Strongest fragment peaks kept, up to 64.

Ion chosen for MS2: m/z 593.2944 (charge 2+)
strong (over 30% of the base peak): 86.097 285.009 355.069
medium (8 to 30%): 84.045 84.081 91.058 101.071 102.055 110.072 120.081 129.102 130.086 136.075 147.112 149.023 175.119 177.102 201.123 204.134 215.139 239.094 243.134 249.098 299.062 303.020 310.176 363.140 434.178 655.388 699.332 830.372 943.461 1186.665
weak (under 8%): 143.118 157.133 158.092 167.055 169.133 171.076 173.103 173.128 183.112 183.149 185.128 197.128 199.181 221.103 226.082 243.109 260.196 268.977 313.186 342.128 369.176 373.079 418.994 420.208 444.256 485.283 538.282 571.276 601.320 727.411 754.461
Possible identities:
- IELMQMQHR (0.99)
PTMs: none
Elemental formula: C49H84N16O14S2
Monoisotopic mass: 1184.5794 Da
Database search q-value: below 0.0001
Protein's organism: Schistosoma mansoni
Neutral mass: 1184.574 Da
Stretches of unproven order: I1-E2, M6-H8
Ion assignments:
84.05	Imm-E-H2O
86.10	Imm-L/I
101.07	Imm-Q
102.06	Imm-E
110.07	Imm-H
158.09	y1-NH3
175.12	y1
215.14	a2
243.13	b2
571.28	y4
699.33	y5
830.37	y6
943.46	y7

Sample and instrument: The biological source of the sample is Schistosoma mansoni. The study maps the proteins of the esophagus and gut of adult Schistosoma mansoni to find vaccine candidates targeted by protective immunity. Dissected esophageal fragments and male heads were compared by shotgun proteomics with the posterior third of the male body, used as a reference proteome for relative quantification. Sample details: material: male posterior third (back end); time: adult, 45 days after mouse infection; sex: male. The protein sample was treated with trypsin for digestion.